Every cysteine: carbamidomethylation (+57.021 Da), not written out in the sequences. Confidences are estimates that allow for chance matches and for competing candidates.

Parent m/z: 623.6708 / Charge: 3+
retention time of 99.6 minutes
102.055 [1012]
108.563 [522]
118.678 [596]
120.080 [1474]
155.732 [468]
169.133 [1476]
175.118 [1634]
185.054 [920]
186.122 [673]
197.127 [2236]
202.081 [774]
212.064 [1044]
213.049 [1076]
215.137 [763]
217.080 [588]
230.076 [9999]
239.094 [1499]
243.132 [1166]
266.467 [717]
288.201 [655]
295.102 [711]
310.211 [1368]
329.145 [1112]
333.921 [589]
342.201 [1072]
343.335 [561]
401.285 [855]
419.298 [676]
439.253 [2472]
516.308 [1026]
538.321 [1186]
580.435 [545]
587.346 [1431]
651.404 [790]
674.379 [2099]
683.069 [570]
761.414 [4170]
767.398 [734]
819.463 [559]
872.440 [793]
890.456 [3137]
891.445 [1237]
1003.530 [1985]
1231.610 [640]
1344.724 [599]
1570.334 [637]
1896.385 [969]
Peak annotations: y1 +R at 175.118; y2 +L at 288.201; y3 +I at 401.285; y4 +D at 516.308; y5 +A at 587.346; y6 +S at 674.379; y7 +S at 761.414; y8 +E at 890.456; y9 +L at 1003.530; y12 +LEV at 1344.724; b2 +DN at 230.076; b3 +V at 329.145; b7 at 767.398; y8-H2O at 872.440; b2-H2O at 212.064; b2-NH3 at 213.049; a2 at 202.081; internal-VP-CO at 169.133; internal-VP at 197.127; internal-LE-CO at 215.137; internal-ES at 217.080; internal-LE at 243.132; internal-PVL at 310.211; internal-VLE at 342.201; internal-PVLE at 439.253; internal-PVLEV at 538.321; internal-PVLEVL at 651.404; immonium E at 102.055
Candidates:
* DNVPVLEVLESSADILR (99%)
Molecular formula: C81H137N21O29
Explained intensity: 76%
Bonds covered: 13 of 16
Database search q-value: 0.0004
Precursor neutral mass: 1867.991 Da
Order not fixed by the main ion series: D1-N2, P4-V5, L6-E7

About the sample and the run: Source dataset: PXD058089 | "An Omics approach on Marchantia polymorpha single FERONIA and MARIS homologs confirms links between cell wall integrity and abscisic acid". The material is from Marchantia polymorpha. The sample: run type: fraction series; material: thallus with rhizoids; pooled conditions: Tak-1, Tak-2, Mpfer-1, Mpmri-1; extract: strong cation exchange fractionation; fraction: SCX fraction 5. Protein digestion was performed with trypsin. Spectra from Q Exactive Plus, fragmentation method HCD.